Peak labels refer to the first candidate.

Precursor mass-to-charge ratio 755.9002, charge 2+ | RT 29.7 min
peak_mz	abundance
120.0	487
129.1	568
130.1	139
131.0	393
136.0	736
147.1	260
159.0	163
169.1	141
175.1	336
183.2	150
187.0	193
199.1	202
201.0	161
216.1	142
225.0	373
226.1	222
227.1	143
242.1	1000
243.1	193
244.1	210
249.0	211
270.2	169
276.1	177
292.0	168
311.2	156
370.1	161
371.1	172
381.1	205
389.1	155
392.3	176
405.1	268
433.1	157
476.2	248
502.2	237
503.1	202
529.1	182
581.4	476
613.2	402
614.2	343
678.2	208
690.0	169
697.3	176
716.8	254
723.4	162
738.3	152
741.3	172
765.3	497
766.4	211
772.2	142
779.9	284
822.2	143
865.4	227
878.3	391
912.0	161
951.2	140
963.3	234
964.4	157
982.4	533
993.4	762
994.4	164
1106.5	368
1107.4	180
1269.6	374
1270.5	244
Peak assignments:
y1 +R	175.1
y2 +T	276.1
y3 +I	389.1
y4 +S	476.2
y6 +MA	678.2
y7 +S	765.3
y8 +L	878.3
y9 +D	993.4
y10 +L	1106.5
y11 +Y	1269.6
b2 +LQ	242.1
b3 +Y	405.1
y3-H2O	371.1
b2-NH3	225.0
immonium Y	136.0
y7 M+1	766.4
y9 M+1	994.4
y10 M+1	1107.4
y11 M+1	1270.5
Proposed sequence: LQYLDLSMASITR (prob. 99%)
PTMs: none
Calculated monoisotopic mass: 1509.7861 Da
Explained intensity: 40%
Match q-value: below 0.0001

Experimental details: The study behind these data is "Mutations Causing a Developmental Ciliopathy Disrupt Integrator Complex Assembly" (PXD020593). Organisms in this study: Drosophila melanogaster and Homo sapiens. Experimental condition: strain: S2. The digestion used trypsin. Tandem mass spectra were obtained on Orbitrap Fusion. Fragment masses are of low resolution, good to about 0.5 m/z.